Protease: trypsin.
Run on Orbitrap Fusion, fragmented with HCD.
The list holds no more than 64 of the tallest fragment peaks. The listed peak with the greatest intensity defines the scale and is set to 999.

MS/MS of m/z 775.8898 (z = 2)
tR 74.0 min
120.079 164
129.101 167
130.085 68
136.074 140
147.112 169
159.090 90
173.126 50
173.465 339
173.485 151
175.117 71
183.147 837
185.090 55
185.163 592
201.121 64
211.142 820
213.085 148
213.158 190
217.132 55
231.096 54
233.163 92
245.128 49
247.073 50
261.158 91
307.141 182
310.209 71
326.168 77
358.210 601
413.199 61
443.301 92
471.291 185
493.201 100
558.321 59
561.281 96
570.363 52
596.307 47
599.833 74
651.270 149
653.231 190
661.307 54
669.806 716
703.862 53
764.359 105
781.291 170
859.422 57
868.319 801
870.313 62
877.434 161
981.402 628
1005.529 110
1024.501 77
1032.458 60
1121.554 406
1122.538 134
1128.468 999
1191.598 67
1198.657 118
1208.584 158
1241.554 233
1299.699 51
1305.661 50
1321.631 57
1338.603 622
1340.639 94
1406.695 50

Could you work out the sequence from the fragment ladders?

The precursor ion (m/z 775.8898, charge 2+) has a neutral mass of 1549.765 Da.

y-ion series, C-terminus onward, starting at 19.018 (water plus a proton):
y1 147.112: +128.094 = K
y2 307.141: +160.029 = C(+57.02)
y? 493.201: +186.060 = a gap that could be W, or A + D, or E + G
y? 653.231: +160.030 = C(+57.02)
y? 781.291: +128.060 = Q
y? 868.319: +87.028 = S
y? 981.402: +113.083 = L/I
y? 1128.468: +147.066 = F
y? 1241.554: +113.086 = L/I
y? 1338.603: +97.049 = P
Remaining mass between the last y ion and MH+: 212.17 = a gap that could be L/I + V

b fragments, read from the N-terminus, starting with one proton (1.007):
b2 213.158: +212.151 = a gap that could be L/I + V
b3 310.209: +97.051 = P
b5 570.363: +260.154 = a gap that could be F + L/I

Putting the steps together: [gap 212.151]PLFLSQC[Carbamidomethyl][gap 186.060]C[Carbamidomethyl]K. This is not a full sequence. Read L as L or I.

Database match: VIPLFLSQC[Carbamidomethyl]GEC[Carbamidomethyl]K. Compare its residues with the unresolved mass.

Gap 212.151 -> VI (212.152)
Gap 186.060 -> GE (186.064)
Total: 1549.763 Da calculated, 1549.765 Da from the precursor.

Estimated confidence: 0.99
Fragment matches: 1128.468 (y9); 183.147 (internal IP-CO); 211.142 (internal IP); 868.319 (y7); 669.806 (y11²⁺); 981.402 (y8); 1338.603 (y11); 358.210 (internal PLF); 185.163 (a2); 1241.554 (y10); 213.158 (b2); 653.231 (y5); 471.291 (internal IPLF); 307.141 (y2); 781.291 (y6); 147.112 (y1); 129.101 (y1-H2O); 120.079 (imm F); 493.201 (y4); 233.163 (internal LF-CO); 261.158 (internal LF); 310.209 (b3); 130.085 (y1-NH3); 201.121 (internal LS); 558.321 (internal PLFLS); 570.363 (b5); 173.126 (internal LS-CO)